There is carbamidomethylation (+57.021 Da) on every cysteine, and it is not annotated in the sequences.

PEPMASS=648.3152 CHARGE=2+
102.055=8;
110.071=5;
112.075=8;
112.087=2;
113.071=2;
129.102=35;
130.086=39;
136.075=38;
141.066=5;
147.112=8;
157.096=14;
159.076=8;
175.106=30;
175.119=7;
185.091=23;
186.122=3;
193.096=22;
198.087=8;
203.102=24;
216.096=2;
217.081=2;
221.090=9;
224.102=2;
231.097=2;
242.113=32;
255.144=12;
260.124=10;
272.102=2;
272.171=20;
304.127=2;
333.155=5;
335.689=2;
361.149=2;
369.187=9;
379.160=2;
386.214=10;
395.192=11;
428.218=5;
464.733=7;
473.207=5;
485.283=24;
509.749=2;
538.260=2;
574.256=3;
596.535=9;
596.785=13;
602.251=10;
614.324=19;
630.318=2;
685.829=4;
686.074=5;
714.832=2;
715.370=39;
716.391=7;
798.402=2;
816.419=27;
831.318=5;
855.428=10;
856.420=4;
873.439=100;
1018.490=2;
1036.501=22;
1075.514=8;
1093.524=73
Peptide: TTGYGTTEVNPR
Confidence: very high
PTMs: none
Theoretical neutral mass: 1294.6153 Da
Mass error: +0.4 ppm
Cleavages seen: 10 of 11
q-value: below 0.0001
Peak annotations:
102.055=8 imm. E;
110.071=5 unassigned;
112.075=8 unassigned;
112.087=2 imm. R-NH3;
113.071=2 unassigned;
129.102=35 unassigned;
130.086=39 unassigned;
136.075=38 imm. Y;
141.066=5 internal-TG-H2O;
147.112=8 unassigned;
157.096=14 unassigned;
159.076=8 internal-TG;
175.106=30 a2;
175.119=7 y1;
185.091=23 b2-H2O;
186.122=3 unassigned;
193.096=22 internal-GY-CO;
198.087=8 unassigned;
203.102=24 b2;
216.096=2 unassigned;
217.081=2 unassigned;
221.090=9 internal-GY;
224.102=2 unassigned;
231.097=2 internal-TE;
242.113=32 b3-H2O;
255.144=12 y2-NH3;
260.124=10 b3;
272.102=2 unassigned;
272.171=20 y2;
304.127=2 unassigned;
333.155=5 unassigned;
335.689=2 unassigned;
361.149=2 unassigned;
369.187=9 y3-NH3;
379.160=2 internal-TGYG;
386.214=10 y3;
395.192=11 unassigned;
428.218=5 y8-H2O++;
464.733=7 unassigned;
473.207=5 unassigned;
485.283=24 y4;
509.749=2 y9-H2O++;
538.260=2 y10-H2O++;
574.256=3 unassigned;
596.535=9 unassigned;
596.785=13 unassigned;
602.251=10 unassigned;
614.324=19 y5;
630.318=2 unassigned;
685.829=4 unassigned;
686.074=5 unassigned;
714.832=2 unassigned;
715.370=39 y6;
716.391=7 unassigned;
798.402=2 y7-H2O;
816.419=27 y7;
831.318=5 unassigned;
855.428=10 y8-H2O;
856.420=4 y8-NH3;
873.439=100 y8;
1018.490=2 y9-H2O;
1036.501=22 y9;
1075.514=8 y10-H2O;
1093.524=73 y10

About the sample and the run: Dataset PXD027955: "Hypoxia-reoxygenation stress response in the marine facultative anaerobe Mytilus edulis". The specimen is from Mytilus edulis. Recorded for this sample: material: digestive gland mitochondria; extract: phosphoprotein enrichment; treatment: normoxic control. Cleaved with trypsin. Mass spectrometer used: Q Exactive.